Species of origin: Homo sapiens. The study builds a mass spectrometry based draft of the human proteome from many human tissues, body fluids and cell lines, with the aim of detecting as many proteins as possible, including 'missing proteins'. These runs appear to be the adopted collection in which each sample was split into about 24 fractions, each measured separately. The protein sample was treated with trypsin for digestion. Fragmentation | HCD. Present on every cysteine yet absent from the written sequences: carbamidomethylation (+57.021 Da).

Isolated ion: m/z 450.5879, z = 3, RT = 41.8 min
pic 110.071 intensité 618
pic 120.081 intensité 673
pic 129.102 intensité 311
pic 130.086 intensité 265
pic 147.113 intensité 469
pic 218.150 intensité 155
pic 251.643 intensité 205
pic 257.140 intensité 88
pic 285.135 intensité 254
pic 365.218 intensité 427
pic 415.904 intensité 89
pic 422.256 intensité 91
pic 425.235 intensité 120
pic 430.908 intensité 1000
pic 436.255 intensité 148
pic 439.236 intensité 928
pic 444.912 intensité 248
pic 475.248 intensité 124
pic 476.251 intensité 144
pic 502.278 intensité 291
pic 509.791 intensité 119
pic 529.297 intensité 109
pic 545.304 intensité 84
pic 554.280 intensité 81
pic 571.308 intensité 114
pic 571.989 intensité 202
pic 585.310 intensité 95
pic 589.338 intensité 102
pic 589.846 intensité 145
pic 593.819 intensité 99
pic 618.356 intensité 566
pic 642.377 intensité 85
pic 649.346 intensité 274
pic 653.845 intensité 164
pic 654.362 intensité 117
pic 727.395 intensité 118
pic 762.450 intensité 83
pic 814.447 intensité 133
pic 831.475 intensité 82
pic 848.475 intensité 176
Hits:
  NGFRILFHFAK	0.99
Modified residues: none
Formula: C66H96N18O13
Monoisotopic mass: 1348.7404 Da
Precursor mass error: +1.1 ppm
Bonds covered: 7 of 10
Taxon: Homo sapiens
Order not shown by the fragments: F3-L6
Marked peaks:
pic 110.071 intensité 618 <immonium H>
pic 120.081 intensité 673 <immonium F>
pic 129.102 intensité 311 <y1-H2O>
pic 130.086 intensité 265 <y1-NH3>
pic 147.113 intensité 469 <y1>
pic 218.150 intensité 155 <y2>
pic 251.643 intensité 205 <y4(2+)>
pic 257.140 intensité 88 <int. FH-CO>
pic 285.135 intensité 254 <int. FH>
pic 365.218 intensité 427 <y3>
pic 415.904 intensité 89 <?>
pic 422.256 intensité 91 <?>
pic 425.235 intensité 120 <?>
pic 430.908 intensité 1000 <?>
pic 436.255 intensité 148 <?>
pic 439.236 intensité 928 <?>
pic 444.912 intensité 248 <parent-NH3(3+)>
pic 475.248 intensité 124 <?>
pic 476.251 intensité 144 <?>
pic 502.278 intensité 291 <y4>
pic 509.791 intensité 119 <?>
pic 529.297 intensité 109 <?>
pic 545.304 intensité 84 <?>
pic 554.280 intensité 81 <?>
pic 571.308 intensité 114 <?>
pic 571.989 intensité 202 <?>
pic 585.310 intensité 95 <?>
pic 589.338 intensité 102 <?>
pic 589.846 intensité 145 <y9(2+)>
pic 593.819 intensité 99 <?>
pic 618.356 intensité 566 <y10(2+)>
pic 642.377 intensité 85 <?>
pic 649.346 intensité 274 <y5>
pic 653.845 intensité 164 <?>
pic 654.362 intensité 117 <?>
pic 727.395 intensité 118 <?>
pic 762.450 intensité 83 <?>
pic 814.447 intensité 133 <?>
pic 831.475 intensité 82 <?>
pic 848.475 intensité 176 <b7>